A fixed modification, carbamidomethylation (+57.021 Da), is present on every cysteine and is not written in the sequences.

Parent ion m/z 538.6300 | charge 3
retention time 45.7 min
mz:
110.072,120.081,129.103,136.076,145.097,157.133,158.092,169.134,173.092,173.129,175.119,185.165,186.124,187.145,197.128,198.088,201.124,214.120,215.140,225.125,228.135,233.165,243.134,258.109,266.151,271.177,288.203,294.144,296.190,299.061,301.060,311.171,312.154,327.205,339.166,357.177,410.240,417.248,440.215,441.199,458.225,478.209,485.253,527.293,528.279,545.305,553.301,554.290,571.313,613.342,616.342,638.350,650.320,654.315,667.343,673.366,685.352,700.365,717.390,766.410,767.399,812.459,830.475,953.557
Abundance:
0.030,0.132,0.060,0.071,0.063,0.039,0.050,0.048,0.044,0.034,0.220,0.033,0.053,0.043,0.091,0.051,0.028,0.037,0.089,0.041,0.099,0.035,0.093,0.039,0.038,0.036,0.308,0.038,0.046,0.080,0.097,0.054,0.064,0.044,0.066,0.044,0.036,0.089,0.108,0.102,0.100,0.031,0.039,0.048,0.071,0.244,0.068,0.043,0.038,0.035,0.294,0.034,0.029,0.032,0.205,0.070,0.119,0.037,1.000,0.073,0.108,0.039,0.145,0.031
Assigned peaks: y6+ 717.39 | y2+ 288.20 | y5+ 616.34 | y4+ 545.31 | y1+ 175.12 | b6-H2O+ 667.34 | y7+ 830.48 | b6+ 685.35 | b7-NH3+ 767.40 | b4-H2O+ 440.22 | b4-NH3+ 441.20 | b4+ 458.23 | int. IN 228.14 | int. IE 243.13 | int. IT-H2O 197.13 | int. IT 215.14 | y3+ 417.25 | b7-H2O+ 766.41 | y4-NH3+ 528.28 | b5-H2O+ 553.30 | int. EIN-H2O 339.17 | b3-NH3+ 312.15 | int. TA-CO 145.10 | b3-H2O+ 311.17 | int. NV-CO 186.12 | b2-H2O+ 198.09 | y1-NH3+ 158.09 | y4-H2O+ 527.29 | int. EIN 357.18 | int. INV 327.21 | int. TA 173.09 | int. IT-CO 187.15 | int. IE-H2O 225.13 | int. QE 258.11 | y7-H2O+ 812.46 | b5+ 571.31 | int. NV 214.12 | y6-NH3+ 700.37 | y2-NH3+ 271.18 | int. SI-CO 173.13 | int. SI 201.12
Candidates, best first:
#1 QSIEINVITAQELR	high
PTMs: none
Matched intensity: 80%
Cleavages seen: 10 of 13
Residues whose order the peaks leave open: Q1-E4

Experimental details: Organism of origin: Homo sapiens. Cleavage enzyme: trypsin. Acquired with HCD fragmentation.